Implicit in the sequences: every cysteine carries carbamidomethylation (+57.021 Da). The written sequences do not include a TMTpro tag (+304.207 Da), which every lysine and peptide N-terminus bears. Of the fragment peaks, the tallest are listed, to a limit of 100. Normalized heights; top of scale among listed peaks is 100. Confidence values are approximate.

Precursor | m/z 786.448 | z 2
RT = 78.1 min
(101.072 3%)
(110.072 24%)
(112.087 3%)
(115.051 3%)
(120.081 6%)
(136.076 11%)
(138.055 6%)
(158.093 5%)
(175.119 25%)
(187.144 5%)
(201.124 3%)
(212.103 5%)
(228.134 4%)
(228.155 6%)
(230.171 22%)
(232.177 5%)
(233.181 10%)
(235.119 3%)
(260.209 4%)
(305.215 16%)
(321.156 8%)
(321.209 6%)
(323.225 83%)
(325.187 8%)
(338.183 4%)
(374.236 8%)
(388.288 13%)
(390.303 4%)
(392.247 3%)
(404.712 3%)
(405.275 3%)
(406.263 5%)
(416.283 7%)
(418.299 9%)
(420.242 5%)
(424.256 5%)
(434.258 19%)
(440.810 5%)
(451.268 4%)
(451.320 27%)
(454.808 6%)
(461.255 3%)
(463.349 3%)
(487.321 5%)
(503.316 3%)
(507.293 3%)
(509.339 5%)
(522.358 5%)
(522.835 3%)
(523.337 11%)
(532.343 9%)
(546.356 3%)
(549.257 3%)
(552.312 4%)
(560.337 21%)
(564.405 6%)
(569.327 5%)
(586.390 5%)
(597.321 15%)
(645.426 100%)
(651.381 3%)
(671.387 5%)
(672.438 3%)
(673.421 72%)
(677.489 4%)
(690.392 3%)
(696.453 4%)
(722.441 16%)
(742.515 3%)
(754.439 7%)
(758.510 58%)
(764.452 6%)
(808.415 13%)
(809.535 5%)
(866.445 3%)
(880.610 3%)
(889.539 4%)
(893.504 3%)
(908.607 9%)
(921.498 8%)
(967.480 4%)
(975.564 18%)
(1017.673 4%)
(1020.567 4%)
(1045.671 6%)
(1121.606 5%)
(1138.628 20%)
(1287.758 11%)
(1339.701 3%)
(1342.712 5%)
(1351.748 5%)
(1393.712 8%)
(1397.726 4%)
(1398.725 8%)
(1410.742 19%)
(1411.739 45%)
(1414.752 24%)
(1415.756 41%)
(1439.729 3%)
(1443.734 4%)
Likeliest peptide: EYPNLVTIYR
Probability correct: 90%
Calculated mass: 1570.8680 Da; Matched intensity: 18%; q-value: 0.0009; Measured neutral mass: 1570.881 Da
Peak labels: 112.087 (imm. R-NH3), 136.076 (imm. Y), 158.093 (y1-NH3), 175.119 (y1), 305.215 (intact tag), 321.156 (y2-NH3), 338.183 (y2), 406.263 (a1), 434.258 (b1), 451.268 (y3), 552.312 (y4), 569.327 (a2), 597.321 (b2), 651.381 (y5), 808.415 (b4), 893.504 (a5), 921.498 (b5), 975.564 (y8), 1020.567 (b6), 1121.606 (b7), 1138.628 (y9)

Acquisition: The sample: organism: Homo sapiens; influenza A virus; strain: A549; material: cells; fraction: F13. Cleavage enzyme: trypsin. Peptide fragmentation: HCD.